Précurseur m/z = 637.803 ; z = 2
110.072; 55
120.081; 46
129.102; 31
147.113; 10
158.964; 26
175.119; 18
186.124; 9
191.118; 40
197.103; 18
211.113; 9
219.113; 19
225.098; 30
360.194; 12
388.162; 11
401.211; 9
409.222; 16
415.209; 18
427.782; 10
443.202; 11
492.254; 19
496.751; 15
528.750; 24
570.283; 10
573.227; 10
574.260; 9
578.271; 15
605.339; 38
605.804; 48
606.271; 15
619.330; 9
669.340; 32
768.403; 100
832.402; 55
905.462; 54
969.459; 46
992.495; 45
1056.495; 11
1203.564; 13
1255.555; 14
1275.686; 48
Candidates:
  AFSHYLM(ox)SFR: 0.99
Calculated monoisotopic mass: 1273.5914 Da; Cleavages seen: 7 of 9; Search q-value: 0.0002; Protein's organism: Nitrososphaera viennensis; Precursor neutral mass: 1273.591 Da
Explained peaks: 110.072 is Imm-H | 120.081 is Imm-F | 175.119 is y1 | 191.118 is a2 | 219.113 is b2 | 388.162 is internal SHY | 409.222 is y3 | 415.209 is a4 | 443.202 is b4 | 492.254 is y4-CH4SO | 496.751 is y8-CH4SO++ | 528.750 is y8++ | 578.271 is a5 | 605.339 is y5-CH4SO | 605.804 is precursor-CH4SO++ | 606.271 is b5 | 669.340 is y5 | 768.403 is y6-CH4SO | 832.402 is y6 | 905.462 is y7-CH4SO | 969.459 is y7 | 992.495 is y8-CH4SO | 1056.495 is y8 | 1203.564 is y9

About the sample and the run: Organism of origin: Nitrososphaera viennensis EN76. Recorded for this sample: strain: EN76; material: membrane fraction; medium: freshwater medium with ammonium chloride and pyruvate; setting: continuous bioreactor culture; extract: n-dodecyl-beta-D-maltoside solubilised membrane proteins, gel bands. The enzyme used for digestion was trypsin. MS used: Q Exactive HF. Peaks come from MaxQuant's processed lists, in which most multiply charged fragments are given as 1+.